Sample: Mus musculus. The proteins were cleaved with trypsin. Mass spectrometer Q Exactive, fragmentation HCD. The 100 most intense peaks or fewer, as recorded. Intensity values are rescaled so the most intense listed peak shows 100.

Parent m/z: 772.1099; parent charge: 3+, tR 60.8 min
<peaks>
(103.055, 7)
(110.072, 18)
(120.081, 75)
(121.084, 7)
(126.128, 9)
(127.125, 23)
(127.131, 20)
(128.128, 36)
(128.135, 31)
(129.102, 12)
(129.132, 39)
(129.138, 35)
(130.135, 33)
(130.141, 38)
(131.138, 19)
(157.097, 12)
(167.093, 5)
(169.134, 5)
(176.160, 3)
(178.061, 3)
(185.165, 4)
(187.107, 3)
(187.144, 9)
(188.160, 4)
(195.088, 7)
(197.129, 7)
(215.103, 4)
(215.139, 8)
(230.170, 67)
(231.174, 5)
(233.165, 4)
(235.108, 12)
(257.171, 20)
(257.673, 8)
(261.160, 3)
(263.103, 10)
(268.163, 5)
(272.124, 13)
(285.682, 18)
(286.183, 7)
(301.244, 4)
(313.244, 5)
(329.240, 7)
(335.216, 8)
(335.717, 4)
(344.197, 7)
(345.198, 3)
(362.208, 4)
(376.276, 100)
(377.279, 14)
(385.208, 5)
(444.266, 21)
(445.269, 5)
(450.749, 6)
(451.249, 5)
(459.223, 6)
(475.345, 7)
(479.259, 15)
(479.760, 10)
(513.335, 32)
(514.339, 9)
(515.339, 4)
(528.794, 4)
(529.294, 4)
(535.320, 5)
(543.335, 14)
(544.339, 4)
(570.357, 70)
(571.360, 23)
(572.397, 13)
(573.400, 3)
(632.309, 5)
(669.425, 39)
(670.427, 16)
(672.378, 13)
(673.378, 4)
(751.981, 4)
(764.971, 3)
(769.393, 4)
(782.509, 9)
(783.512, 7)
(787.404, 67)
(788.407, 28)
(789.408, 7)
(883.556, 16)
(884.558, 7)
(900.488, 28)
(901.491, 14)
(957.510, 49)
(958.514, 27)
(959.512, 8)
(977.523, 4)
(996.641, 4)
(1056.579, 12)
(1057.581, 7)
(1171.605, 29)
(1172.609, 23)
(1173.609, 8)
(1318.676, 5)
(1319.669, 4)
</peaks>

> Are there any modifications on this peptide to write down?
Yes. Modification(s): a TMT 6/10/11-plex tag on the N-terminus and a TMT 6/10/11-plex tag on K17.

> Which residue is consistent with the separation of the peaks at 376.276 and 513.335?
The gap equals 137.059 and corresponds to histidine (H), which has a residue mass of 137.059.

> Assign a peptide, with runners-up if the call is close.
{"[+229.1629]-VDVEDLGVDFLTIVGHK[+229.1629]": "99%"}

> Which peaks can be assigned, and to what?
376.276: y1; 120.081: immonium F; 570.357: y3; 230.170: intact tag; 787.404: b5; 957.510: b7; 669.425: y4; 129.132: reporter ion; 130.141: reporter ion; 128.128: reporter ion; 129.138: reporter ion; 130.135: reporter ion; 513.335: y2; 128.135: reporter ion; 1171.605: b9; 788.407: b5 13C; 900.488: b6; 958.514: b7 13C; 571.360: y3 13C; 127.125: reporter ion; 1172.609: b9 13C; 444.266: b2; 127.131: reporter ion; 257.171: y2^2; 131.138: reporter ion; 285.682: y3^2; 110.072: immonium H; 670.427: y4 13C; 883.556: y6; 377.279: y1 13C; 901.491: b6 13C; 543.335: b3; 672.378: b4; 272.124: internal GVD; 235.108: internal DF-CO; 129.102: internal GV-CO; 1056.579: b8; 157.097: internal GV; 263.103: internal DF; 126.128: reporter ion; 782.509: y5; 187.144: internal LT-CO; 514.339: y2 13C; 215.139: internal LT; 959.512: b7 13C2; 1173.609: b9 13C2; 335.216: y4^2; 257.673: y2^2 13C; 789.408: b5 13C2; 344.197: internal FLT-H2O; 884.558: y6 13C; 197.129: internal LT-H2O; 329.240: b1; 783.512: y5 13C; 195.088: internal GH; 121.084: immonium F 13C; 1057.581: b8 13C; 286.183: y3^2 13C; 231.174: intact tag 13C; 385.208: internal DLGV; 1318.676: b10; 445.269: b2 13C; 167.093: internal GH-CO; 233.165: internal FL-CO; 769.393: b5-H2O; 1319.669: b10 13C; 515.339: y2 13C2; 301.244: a1; 673.378: b4 13C; 215.103: internal DV; 544.339: b3 13C; 335.717: y4^2 13C; 996.641: y7; 362.208: internal FLT; 187.107: internal DV-CO; 261.160: internal FL; 345.198: internal FLT-H2O 13C